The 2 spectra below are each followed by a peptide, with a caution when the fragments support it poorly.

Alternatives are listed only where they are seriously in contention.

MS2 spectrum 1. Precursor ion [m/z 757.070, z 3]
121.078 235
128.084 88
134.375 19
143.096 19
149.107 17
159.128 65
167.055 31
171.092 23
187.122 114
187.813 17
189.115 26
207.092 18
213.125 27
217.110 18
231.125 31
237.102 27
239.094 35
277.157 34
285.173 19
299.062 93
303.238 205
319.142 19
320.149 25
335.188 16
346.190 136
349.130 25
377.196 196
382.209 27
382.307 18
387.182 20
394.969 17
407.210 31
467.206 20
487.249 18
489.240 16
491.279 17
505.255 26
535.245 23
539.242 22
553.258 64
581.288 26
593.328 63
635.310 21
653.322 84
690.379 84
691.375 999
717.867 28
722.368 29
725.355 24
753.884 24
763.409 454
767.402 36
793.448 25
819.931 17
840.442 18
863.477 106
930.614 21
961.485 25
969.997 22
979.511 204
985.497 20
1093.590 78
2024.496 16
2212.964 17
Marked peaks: no assignments
Call: unassigned
Precursor neutral mass: 2268.188 Da

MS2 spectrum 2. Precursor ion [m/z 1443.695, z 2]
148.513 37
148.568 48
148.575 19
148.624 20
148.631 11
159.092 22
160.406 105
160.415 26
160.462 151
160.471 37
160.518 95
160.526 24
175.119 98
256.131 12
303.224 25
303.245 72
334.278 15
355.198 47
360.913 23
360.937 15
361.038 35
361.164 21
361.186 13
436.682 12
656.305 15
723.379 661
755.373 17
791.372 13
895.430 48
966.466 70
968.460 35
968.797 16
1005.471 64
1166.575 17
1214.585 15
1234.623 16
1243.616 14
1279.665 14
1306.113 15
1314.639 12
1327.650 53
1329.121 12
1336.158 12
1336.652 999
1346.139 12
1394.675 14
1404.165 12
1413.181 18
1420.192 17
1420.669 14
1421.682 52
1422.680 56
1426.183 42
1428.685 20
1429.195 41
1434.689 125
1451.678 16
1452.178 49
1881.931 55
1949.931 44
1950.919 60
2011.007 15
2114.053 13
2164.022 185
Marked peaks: [(175.119, "y1 +R"), (723.379, "y6"), (895.430, "y8 +GD"), (966.466, "y9 +A"), (1166.575, "y11 +TV"), (1279.665, "y12 +L"), (1881.931, "y20"), (1243.616, "y26(2+)"), (1336.652, "y27(2+) +W"), (656.305, "b6"), (755.373, "b7 +V"), (1005.471, "b9 +VE[+21.9819]"), (2164.022, "b23"), (1327.650, "y27-H2O(2+)"), (1434.689, "prec-H2O(2+)"), (256.131, "internal PSA"), (355.198, "internal PSAV"), (159.092, "imm. W")]
Call: VDWPSAVVEGGSSGSGLLTVAGDGSYQLR and a sodium ion in place of a proton (+21.982 Da), position not fixed by the fragments
How sure: about even
Precursor neutral mass: 2885.375 Da

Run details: Digested with trypsin. The experiment used Q Exactive HF as its mass spectrometer.